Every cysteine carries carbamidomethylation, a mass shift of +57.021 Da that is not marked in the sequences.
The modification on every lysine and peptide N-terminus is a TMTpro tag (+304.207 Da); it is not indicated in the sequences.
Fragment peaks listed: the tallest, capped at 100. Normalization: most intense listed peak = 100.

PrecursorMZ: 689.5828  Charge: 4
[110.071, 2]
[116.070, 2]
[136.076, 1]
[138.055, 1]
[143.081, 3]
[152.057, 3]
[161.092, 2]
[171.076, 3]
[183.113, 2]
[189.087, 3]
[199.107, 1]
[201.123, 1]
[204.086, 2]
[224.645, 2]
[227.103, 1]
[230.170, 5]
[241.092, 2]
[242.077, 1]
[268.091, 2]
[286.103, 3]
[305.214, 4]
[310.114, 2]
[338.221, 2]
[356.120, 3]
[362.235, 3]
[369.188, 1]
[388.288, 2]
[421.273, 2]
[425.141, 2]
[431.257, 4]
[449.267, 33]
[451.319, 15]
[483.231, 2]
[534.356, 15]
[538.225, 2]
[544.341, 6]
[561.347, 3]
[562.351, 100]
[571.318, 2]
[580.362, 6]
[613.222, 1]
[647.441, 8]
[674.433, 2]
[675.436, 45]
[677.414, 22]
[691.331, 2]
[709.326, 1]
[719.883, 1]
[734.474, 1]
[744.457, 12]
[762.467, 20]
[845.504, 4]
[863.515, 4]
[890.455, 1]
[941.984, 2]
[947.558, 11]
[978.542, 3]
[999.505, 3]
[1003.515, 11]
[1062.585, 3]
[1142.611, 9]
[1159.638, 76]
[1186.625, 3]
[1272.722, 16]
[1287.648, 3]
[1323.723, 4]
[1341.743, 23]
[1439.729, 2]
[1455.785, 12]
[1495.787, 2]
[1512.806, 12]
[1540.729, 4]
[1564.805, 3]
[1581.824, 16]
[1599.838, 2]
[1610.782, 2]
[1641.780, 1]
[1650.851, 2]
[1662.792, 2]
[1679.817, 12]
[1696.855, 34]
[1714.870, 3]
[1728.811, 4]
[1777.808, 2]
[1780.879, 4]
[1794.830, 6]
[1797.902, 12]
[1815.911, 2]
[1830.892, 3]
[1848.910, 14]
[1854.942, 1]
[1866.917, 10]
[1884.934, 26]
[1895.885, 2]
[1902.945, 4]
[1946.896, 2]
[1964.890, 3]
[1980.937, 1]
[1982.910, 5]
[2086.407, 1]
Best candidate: GSLISTDS(ph)GNS(ph)LPDRNPEK
Confidence: very strong, 99%
PTMs: phosphorylation on S8 and phosphorylation on S11; Molecular formula: C97[13C]14H187N27[15N]4O45P2; Theoretical neutral mass: 2754.3124 Da; Precursor error: -3.7 ppm; Share of listed intensity explained: 69%; Bond coverage: 16 of 18; Protein: Dedicator of cytokinesis 9 (Dock9, F1LSM8); Protein positions: 1251-1269; Organism: Rattus norvegicus; Measured neutral mass: 2754.302 Da; Residues the ladder does not order: G9-N10, R15-N16
Fragment annotation: 451.319 (y1), 580.362 (y2), 677.414 (y3), 947.558 (y5), 1062.585 (y6), 1159.638 (y7), 1272.722 (y8), 1439.729 (y9), 1610.782 (y11), 362.235 (b1), 449.267 (b2), 562.351 (b3), 675.436 (b4), 762.467 (b5), 863.515 (b6), 978.542 (b7), 1142.611 (y7-NH3), 571.318 (y7-H2O(2+)), 1341.743 (y9-H3PO4), 1455.785 (y10-H3PO4), 1512.806 (y11-H3PO4), 1679.817 (y12-H3PO4), 1794.830 (y13-H3PO4), 1895.885 (y14-H3PO4), 1982.910 (y15-H3PO4), 431.257 (b2-H2O), 544.341 (b3-H2O), 744.457 (b5-H2O), 845.504 (b6-H2O), 1980.937 (b16-H3PO4), 421.273 (a2), 534.356 (a3), 647.441 (a4), 734.474 (a5), 161.092 (int ST-CO), 171.076 (int ST-H2O), 183.113 (int SL-H2O), 189.087 (int ST), 199.107 (int PE-CO), 201.123 (int SL), 227.103 (int PE), 369.188 (int PDR), 483.231 (int PDRN), 709.326 (int PDRNPE), 305.214 (intact tag)

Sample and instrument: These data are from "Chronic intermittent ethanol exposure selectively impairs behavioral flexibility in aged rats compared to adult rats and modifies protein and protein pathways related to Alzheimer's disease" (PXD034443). The analysed material came from Rattus norvegicus. The sample: material: hippocampus; time: young adult (8 weeks old at start); extract: phosphopeptide enrichment; tmt mix: ethanol gavage and water gavage rats; fraction: 10. Proteolysis: trypsin. The instrument used was Q Exactive HF.